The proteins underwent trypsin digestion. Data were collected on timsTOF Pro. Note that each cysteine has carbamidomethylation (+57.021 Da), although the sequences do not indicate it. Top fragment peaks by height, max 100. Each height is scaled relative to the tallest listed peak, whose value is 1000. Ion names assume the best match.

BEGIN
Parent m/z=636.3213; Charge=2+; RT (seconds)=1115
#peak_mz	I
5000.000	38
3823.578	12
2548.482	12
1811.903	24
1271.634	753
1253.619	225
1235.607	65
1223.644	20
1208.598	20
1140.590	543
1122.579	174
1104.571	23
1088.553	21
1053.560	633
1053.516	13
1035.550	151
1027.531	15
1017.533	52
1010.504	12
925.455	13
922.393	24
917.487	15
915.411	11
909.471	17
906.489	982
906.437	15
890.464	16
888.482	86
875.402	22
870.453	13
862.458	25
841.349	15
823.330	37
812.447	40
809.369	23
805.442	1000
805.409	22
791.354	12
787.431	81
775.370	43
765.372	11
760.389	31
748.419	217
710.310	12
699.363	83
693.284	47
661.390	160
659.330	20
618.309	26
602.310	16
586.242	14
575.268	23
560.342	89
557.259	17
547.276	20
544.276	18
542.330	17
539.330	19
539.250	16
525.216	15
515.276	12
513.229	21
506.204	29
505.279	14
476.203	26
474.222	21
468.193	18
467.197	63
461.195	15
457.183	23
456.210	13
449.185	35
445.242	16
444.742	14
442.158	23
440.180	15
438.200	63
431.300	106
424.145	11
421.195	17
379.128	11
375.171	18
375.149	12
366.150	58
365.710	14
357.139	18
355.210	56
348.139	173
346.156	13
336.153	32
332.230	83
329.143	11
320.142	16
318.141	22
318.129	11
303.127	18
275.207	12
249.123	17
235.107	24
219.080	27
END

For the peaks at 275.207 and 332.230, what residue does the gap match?
Subtraction gives 57.023, which matches the residue mass of glycine (G) (57.021).

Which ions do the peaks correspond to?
[(275.21, "y2"), (332.23, "y3"), (431.30, "y4"), (560.34, "y5"), (661.39, "y6"), (748.42, "y7"), (805.44, "y8"), (906.49, "y9"), (1053.56, "y10"), (1140.59, "y11"), (219.08, "b2"), (366.15, "b3"), (467.20, "b4"), (841.35, "b8"), (542.33, "y5-H2O"), (365.71, "y7-H2O²⁺"), (787.43, "y8-H2O"), (888.48, "y9-H2O"), (444.74, "y9-H2O²⁺"), (1035.55, "y10-H2O"), (1122.58, "y11-H2O"), (348.14, "b3-H2O"), (449.19, "b4-H2O"), (506.20, "b5-H2O"), (823.33, "b8-H2O"), (922.39, "b9-H2O"), (1271.63, "p"), (235.11, "internal-SF"), (249.12, "internal-FT"), (318.13, "internal-STE"), (375.15, "internal-GSTE")]

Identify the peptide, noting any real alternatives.
MSFTGSTEVGKK
Assignment confidence: confident
Competing matches: n/a